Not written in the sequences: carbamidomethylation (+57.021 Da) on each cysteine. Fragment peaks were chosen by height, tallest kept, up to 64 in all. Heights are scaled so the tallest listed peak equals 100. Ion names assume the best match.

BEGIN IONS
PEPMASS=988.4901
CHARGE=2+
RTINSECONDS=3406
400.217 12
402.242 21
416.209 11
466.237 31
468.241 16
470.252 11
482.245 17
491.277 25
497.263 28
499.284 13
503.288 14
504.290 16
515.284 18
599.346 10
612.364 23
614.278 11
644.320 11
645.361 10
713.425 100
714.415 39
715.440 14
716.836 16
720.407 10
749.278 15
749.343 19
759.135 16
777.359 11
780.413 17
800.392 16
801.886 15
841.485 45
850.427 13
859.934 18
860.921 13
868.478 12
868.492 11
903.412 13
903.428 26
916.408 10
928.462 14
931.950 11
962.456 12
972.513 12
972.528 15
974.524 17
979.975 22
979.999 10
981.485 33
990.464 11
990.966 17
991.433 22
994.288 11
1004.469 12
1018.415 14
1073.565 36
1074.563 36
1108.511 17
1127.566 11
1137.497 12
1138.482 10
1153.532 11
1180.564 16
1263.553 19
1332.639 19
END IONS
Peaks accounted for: 402.242 is y3 | 416.209 is b5 | 497.263 is b6-H2O | 503.288 is y4 | 515.284 is b6 | 599.346 is y5-NH3 | 644.320 is b7 | 713.425 is y6 | 800.392 is y14-H2O²⁺ | 841.485 is y7 | 859.934 is y15²⁺ | 903.428 is b9 | 972.528 is y8 | 979.999 is prec-NH3²⁺ | 1004.469 is b10 | 1073.565 is y9 | 1074.563 is y9 isotope | 1263.553 is b12
Putative peptide: SGLTGVEMQTMQPLTNLR
Match confidence: 99%
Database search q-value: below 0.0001; Residues the ladder does not order: S1-L3, T4-G5, M8-Q9, P13-L14, N16-R18
Probable co-eluting peptide: IVATNLNAAEEALEAYQR/2 at m/z 988.49, with 466.237 is y3 | 499.284 is b5 | 612.364 is b6 | 868.478 is b9 | 1108.511 is y9

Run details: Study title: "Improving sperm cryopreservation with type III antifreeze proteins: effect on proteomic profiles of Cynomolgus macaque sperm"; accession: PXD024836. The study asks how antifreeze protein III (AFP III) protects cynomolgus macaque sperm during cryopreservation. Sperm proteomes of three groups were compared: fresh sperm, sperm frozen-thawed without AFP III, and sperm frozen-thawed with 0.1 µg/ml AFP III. The sample: organism: Macaca fascicularis; material: sperm. enzyme=trypsin. The spectra were recorded on timsTOF Pro.